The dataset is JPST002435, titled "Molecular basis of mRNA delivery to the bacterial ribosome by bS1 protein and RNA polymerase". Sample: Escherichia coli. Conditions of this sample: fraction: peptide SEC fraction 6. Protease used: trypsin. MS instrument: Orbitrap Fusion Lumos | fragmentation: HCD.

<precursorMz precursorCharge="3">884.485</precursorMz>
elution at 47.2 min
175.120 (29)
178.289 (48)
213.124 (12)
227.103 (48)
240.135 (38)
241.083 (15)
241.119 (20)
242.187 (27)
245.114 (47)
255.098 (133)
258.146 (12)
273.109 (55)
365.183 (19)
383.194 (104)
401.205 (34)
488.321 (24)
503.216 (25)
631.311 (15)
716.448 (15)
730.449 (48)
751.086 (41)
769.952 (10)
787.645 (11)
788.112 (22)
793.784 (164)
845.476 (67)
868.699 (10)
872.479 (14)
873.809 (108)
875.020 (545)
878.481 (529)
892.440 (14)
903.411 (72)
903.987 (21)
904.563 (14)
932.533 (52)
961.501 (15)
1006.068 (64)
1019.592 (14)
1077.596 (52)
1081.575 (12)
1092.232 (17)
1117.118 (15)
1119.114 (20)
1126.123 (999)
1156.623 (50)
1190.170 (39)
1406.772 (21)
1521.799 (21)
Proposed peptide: EE(me)KPE(me)FDPILLRPVDDLELTVR [0.45]; alternatively E(me)EKPE(me)FDPILLRPVDDLELTVR [0.45]
The site of the modification is ambiguous.
Source protein: DNA-directed RNA polymerase subunit alpha (rpoA, P0A7Z6)
Location: 244-265
Assigned peaks, taking the likeliest candidate: {"175.120": "y1", "488.321": "y4", "730.449": "y6", "845.476": "y7", "1156.623": "y10", "769.952": "y13++", "875.020": "y15++", "932.533": "y16++", "1006.068": "y17++", "1077.596": "y18++", "1126.123": "y19++", "751.086": "y19+++", "1190.170": "y20++", "793.784": "y20+++", "273.109": "b2", "401.205": "b3", "903.411": "b7", "903.987": "b15++", "961.501": "b16++", "1117.118": "y19-H2O++", "255.098": "b2-H2O", "383.194": "b3-H2O", "241.119": "b4-NH3++", "245.114": "a2", "878.481": "precursor-H2O+++", "503.216": "internal PE(me)FD"}